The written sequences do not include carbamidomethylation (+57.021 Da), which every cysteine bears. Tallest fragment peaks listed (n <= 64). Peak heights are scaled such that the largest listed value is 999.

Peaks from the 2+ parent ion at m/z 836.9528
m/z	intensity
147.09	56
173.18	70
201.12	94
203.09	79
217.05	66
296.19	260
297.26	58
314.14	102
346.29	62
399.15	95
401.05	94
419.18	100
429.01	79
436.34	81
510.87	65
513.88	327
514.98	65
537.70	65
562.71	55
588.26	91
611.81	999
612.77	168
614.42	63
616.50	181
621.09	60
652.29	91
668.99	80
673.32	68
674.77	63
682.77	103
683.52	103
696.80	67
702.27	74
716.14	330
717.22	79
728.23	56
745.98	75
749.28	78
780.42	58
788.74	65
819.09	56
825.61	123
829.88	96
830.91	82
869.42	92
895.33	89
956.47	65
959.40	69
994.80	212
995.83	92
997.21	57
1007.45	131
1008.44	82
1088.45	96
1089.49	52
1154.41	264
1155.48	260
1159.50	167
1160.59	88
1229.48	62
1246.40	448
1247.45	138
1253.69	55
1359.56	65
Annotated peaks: 147.09 (y(1)); 346.29 (y(3)); 588.26 (y(5)); 959.40 (y(8)); 1088.45 (y(9)); 1159.50 (y(10)); 1246.40 (y(11)); 1359.56 (y(12)); 780.42 (y(14)++); 201.12 (b(2)); 314.14 (b(3)); 1229.48 (y(11)-NH3); 296.19 (b(3)-H2O); 173.18 (a(2)); 399.15 (a(4)); 1089.49 (y(9) isotope); 1160.59 (y(10) isotope); 1247.45 (y(11) isotope)
Call: ISLLSAEEEIELAQK, 99%
Matched intensity: 27% | Cleavages seen: 10 of 14 | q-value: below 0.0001 | Protein's organism: Filifactor alocis | Observed mass: 1671.891 Da

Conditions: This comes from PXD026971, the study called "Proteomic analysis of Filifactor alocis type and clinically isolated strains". Sample from Filifactor alocis. Sample details: material: cells; medium: fastidious anaerobe agar; time: 3 days; extract: tryptic digest (PreOmics iST). The protease here was trypsin. Measured on Orbitrap Fusion (HCD). Fragments were measured at unit resolution, so match them within 0.5 m/z.